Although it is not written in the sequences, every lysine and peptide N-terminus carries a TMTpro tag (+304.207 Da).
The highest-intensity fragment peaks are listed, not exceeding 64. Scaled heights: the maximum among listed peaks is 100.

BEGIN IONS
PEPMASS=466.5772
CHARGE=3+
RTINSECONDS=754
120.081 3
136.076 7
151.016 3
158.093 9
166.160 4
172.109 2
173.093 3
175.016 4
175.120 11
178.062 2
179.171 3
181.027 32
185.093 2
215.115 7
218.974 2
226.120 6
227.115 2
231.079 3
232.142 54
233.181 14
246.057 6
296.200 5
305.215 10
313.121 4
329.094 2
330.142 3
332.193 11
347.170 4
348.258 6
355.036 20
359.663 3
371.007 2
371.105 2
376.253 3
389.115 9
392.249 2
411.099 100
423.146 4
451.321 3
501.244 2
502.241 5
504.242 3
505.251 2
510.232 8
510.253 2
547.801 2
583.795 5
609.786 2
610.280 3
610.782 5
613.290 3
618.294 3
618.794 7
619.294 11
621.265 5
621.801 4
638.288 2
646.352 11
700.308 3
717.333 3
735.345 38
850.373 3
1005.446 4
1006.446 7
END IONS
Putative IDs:
1. SRDPQYDGR [99%]
Modified residues: only the fixed ones | Monoisotopic mass: 1396.7020 Da | Error: +5.6 ppm | Intensity explained: 38% | Bonds covered: 8 of 8 | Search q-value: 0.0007 | Neutral mass: 1396.710 Da
Peak annotations: [(175.120, "y1"), (232.142, "y2"), (347.170, "y3"), (510.232, "y4"), (638.288, "y5"), (735.345, "y6"), (850.373, "y7"), (392.249, "b1"), (332.193, "b3²⁺"), (583.795, "b7²⁺"), (158.093, "y1-NH3"), (215.115, "y2-NH3"), (330.142, "y3-NH3"), (621.265, "y5-NH3"), (717.333, "y6-H2O"), (359.663, "y6-NH3²⁺"), (646.352, "b3-NH3"), (136.076, "Y immonium"), (305.215, "cleaved tag")]

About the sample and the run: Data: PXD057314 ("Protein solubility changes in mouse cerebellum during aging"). Species of origin: Mus musculus. The study examines how protein solubility in mouse cerebellum changes with age, profiling soluble and insoluble (insolubilome) tissue fractions. Samples were pooled in one 18-plex TMT set, and each run is one basic pH reverse phase fraction of that pooled mix. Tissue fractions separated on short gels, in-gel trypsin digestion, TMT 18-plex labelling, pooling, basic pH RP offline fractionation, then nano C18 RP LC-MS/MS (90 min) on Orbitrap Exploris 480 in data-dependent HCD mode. Recorded for this sample: run type: fraction series; material: cerebellum; fraction: 30. The peptides come from proteins digested with trypsin. Data were collected with HCD fragmentation on Orbitrap Exploris 480.